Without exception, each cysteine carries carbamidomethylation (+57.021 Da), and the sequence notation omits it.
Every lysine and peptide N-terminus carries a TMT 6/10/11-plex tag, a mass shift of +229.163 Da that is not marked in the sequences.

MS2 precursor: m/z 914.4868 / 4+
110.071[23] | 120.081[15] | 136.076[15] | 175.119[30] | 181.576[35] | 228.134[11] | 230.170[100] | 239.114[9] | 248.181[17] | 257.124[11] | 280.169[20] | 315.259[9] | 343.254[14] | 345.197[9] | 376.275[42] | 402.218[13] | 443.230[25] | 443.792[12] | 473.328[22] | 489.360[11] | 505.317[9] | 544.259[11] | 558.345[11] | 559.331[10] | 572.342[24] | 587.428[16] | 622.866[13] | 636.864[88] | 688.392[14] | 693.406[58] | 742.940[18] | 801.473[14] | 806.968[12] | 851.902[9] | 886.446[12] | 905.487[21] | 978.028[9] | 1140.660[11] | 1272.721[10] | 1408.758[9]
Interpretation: KPTETQELVQQVLSLATQDSDNPDLRDR (prob. 90%)
Modified residues: only the fixed ones | Molecular formula: C149[13C]8H262N42[15N]2O55 | Calculated mass: 3653.9266 Da | Precursor mass error: -2.3 ppm | Cleavages seen: 11 of 27 | Protein: AP-1 complex subunit beta-1 (Ap1b1, O35643) | Protein positions: 495-522 | Taxon: Mus musculus | Residues the ladder does not order: P2-Q6, Q11-L13, S14-D19, S20-D21, N22-D24, L25-D27
What each peak is: y1 175.119, int(VQ) 228.134, cleaved tag 230.170, int(QQ) 257.124, y4^2 280.169, y7^2 443.230, y9^2 544.259, y4 559.331, b6^2 572.342, b1 587.428, b7^2 636.864, b8^2 693.406, b9^2 742.940, b10^2 806.968, y15^2 851.902, b7 1272.721

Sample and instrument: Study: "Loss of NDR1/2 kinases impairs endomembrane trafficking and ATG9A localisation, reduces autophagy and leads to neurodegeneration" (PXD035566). Taxonomy: Mus musculus. Peptides were generated by digestion with trypsin. Instrument: Orbitrap Eclipse (fragmentation by HCD).